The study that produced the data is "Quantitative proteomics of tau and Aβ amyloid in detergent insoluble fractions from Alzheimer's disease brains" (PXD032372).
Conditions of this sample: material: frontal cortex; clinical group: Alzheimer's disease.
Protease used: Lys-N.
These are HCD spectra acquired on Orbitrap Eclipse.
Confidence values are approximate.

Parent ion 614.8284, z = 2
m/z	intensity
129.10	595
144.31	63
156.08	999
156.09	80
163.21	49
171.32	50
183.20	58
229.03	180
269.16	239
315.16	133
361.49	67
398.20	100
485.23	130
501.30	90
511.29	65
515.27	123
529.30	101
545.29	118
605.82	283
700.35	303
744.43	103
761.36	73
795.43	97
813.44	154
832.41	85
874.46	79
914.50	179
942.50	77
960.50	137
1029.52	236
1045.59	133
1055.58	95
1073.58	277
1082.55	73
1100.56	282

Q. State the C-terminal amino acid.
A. The residue is histidine (H).

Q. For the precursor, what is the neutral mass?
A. Applying (m/z − 1.00728) × 2 yields 1227.642 Da.

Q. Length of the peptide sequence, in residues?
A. 11 residues.

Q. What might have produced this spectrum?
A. KADTISKSELH
Confidence: confident
Competing matches: nothing close

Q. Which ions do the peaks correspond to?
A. 156.08 y1 | 269.16 y2 | 398.20 y3 | 485.23 y4 | 700.35 y6 | 813.44 y7 | 914.50 y8 | 1029.52 y9 | 515.27 y9²⁺ | 1100.56 y10 | 315.16 b3 | 529.30 b5 | 744.43 b7 | 960.50 b9 | 1073.58 b10 | 795.43 y7-H2O | 1082.55 y10-H2O | 511.29 b5-H2O | 942.50 b9-H2O | 1055.58 b10-H2O | 501.30 a5 | 1045.59 a10 | 605.82 prec-H2O²⁺

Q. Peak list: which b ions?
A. b3, b5, b7, b9 and b10.

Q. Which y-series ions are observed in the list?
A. y1, y2, y3, y4, y6, y7, y8, y9 and y10.

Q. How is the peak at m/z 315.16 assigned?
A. The annotation at m/z 315.16 is b3, which stands for the first 3 residues (KAD), charge 1+.

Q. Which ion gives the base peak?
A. The peak at m/z 156.08 comes from y1, that is, the last residue (H), charge 1+.